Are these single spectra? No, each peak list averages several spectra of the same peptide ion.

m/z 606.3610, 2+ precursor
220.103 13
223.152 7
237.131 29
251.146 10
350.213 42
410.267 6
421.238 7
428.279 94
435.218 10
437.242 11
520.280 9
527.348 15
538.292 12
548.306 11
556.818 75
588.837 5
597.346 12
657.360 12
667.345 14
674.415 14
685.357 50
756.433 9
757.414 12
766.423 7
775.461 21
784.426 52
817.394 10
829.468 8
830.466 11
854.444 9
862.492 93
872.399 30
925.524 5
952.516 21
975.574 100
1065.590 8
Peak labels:
428.279 y4
527.348 y5 +V
674.415 y6 +F
775.461 y7 +T
862.492 y8 +S
975.574 y9 +L
556.818 y10^2+ +H
237.131 b2 +VH
350.213 b3 +L
437.242 b4 +S
538.292 b5 +T
685.357 b6 +F
784.426 b7 +V
952.516 b9 +PA
1065.590 b10 +I
410.267 y4-H2O
548.306 y10-NH3^2+
520.280 b5-H2O
667.345 b6-H2O
766.423 b7-H2O
657.360 a6
756.433 a7
597.346 prec-H2O^2+
223.152 int. HL-CO
251.146 int. HL
435.218 int. STFV
Assignment: VHLSTFVPAIK (high)
Formula: C58H94N14O14; Calculated mass: 1210.7074 Da; Residues whose order the peaks leave open: P8-A9

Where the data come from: Sample from Zea mays. Fragmented using CID.